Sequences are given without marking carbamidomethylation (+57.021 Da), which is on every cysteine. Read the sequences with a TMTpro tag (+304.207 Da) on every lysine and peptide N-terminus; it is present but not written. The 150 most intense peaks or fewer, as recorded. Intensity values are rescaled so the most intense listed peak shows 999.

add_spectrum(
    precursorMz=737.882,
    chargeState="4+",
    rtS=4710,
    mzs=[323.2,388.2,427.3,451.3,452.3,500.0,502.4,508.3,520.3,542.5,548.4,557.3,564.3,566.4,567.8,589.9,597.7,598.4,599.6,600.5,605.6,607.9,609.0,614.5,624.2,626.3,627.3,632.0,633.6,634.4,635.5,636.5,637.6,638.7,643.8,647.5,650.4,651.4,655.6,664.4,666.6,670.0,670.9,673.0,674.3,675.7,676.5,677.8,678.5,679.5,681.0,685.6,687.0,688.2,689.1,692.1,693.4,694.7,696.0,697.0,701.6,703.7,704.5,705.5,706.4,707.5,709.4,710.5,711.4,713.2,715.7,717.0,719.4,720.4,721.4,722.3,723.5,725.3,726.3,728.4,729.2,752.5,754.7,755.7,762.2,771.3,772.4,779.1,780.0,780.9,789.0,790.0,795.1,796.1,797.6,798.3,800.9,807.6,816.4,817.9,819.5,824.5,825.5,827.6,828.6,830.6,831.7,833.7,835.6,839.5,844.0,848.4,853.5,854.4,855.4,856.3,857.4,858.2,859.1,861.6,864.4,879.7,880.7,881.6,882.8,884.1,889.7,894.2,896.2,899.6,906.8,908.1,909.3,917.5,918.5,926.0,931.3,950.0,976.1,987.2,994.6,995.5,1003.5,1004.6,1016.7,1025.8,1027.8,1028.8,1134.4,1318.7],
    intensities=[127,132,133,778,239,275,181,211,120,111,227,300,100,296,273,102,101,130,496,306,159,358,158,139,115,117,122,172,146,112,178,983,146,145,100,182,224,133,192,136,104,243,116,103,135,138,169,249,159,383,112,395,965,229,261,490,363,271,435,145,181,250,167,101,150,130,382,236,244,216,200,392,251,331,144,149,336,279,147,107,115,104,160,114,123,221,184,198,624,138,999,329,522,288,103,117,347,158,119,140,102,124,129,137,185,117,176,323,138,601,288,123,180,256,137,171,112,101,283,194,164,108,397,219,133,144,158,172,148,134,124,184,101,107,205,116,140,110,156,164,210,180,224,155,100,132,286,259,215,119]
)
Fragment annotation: y1 +K at 451.3, y2 +D at 566.4, y5++ +TN[Deamidated]K at 607.9, y6++ +G at 636.5, y8++ +WT at 780.0, y9++ +Q at 844.0, y10++ +Q at 908.1, b3 +EMQ at 693.4, b4 +Y at 856.3, b5 +F at 1003.5, b6 +M at 1134.4, b8++ +QQ at 696.0, b9++ +W at 789.0, b10++ +T at 839.5, b12++ +GT at 918.5, b13++ +N[Deamidated] at 976.1, b8-H2O++ or y7++ at 687.0, y1 iso1 at 452.3, b4 iso1 at 857.4, b5 iso1 at 1004.6
Best hit: EMQYFMQQWTGTN[Deamidated]KDK - 98%
Cleavages seen: 13 of 15
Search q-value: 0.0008
Protein match: Microtubule-associated protein 1B (MAP1B, P46821)
Residues whose order the peaks leave open: E1-Q3

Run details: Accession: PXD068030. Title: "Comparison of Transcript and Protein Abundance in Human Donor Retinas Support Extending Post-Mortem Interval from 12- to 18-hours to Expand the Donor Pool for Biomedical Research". Sample: Homo sapiens. Experimental condition: material: retina (macular punch inferior to fovea); mixed in multiplex: post-mortem interval 12 h and 18 h, 7 donors; fraction: high pH fraction 33% acetonitrile. The protease used was trypsin. Setup: Orbitrap Eclipse, CID. Fragment masses are of low resolution, good to about 0.5 m/z.